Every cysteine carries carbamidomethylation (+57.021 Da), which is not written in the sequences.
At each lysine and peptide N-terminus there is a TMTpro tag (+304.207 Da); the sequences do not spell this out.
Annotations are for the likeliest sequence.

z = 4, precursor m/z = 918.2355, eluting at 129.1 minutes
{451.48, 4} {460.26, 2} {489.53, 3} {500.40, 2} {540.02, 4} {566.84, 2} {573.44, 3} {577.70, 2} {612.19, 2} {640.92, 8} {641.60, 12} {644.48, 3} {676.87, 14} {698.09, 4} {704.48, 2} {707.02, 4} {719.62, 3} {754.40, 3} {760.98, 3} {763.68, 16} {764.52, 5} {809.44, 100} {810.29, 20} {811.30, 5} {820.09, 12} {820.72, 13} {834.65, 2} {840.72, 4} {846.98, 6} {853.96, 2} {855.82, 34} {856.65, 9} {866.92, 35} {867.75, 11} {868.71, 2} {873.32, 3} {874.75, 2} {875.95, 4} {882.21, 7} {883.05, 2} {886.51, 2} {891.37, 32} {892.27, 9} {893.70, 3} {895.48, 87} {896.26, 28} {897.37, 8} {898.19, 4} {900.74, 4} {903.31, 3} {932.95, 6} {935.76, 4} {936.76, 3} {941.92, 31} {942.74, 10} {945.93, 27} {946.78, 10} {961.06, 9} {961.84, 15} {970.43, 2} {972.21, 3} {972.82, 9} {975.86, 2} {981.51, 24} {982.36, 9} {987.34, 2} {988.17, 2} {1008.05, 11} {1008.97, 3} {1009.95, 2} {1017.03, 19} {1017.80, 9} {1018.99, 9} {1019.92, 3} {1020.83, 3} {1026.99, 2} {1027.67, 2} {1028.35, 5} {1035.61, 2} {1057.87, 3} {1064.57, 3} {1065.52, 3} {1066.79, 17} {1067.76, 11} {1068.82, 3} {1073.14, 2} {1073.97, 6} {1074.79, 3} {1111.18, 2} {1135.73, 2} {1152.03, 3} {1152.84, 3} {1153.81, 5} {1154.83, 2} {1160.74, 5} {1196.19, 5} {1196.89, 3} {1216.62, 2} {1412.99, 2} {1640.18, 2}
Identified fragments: y11++ at 640.92, y12++ at 676.87, y15++ at 809.44, y16++ at 866.92, y17++ at 895.48, y18++ at 945.93, y19++ at 981.51, y20++ at 1017.03, y21++ at 1073.14, b2+ at 489.53, b4+ at 719.62, b5+ at 834.65, b13++ at 820.09, b14++ at 855.82, b15++ at 891.37, b16++ at 941.92, b17-H2O++ at 961.06, b7+ or b19-H2O++ at 1066.79
Candidate peptides:
  ALTEDTMSSGDLLAATGDPPAAPRPAFVIPEVR (confidence 99%)
Mods: only the fixed ones
Precursor error: +2.3 ppm
Share of listed intensity explained: 52%
Bonds covered: 12 of 32
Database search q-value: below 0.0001
Organism: Homo sapiens
Stretches of unproven order: A1-L2, T3-E4, T6-L12, P19-A21, P23-R33

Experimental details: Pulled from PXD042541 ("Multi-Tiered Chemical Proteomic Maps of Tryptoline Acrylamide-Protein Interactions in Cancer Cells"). The sample under study is from Homo sapiens. Human cancer cells treated with alkynylated stereoprobes; labelled proteins enriched and analysed by multiplexed chemoproteomic LC-MS/MS on Orbitrap Fusion/Eclipse. Sample conditions: strain: Ramos; material: cells. The sample was digested using trypsin. Fragmented by CID. Fragments were measured at unit resolution, so match them within 0.5 m/z.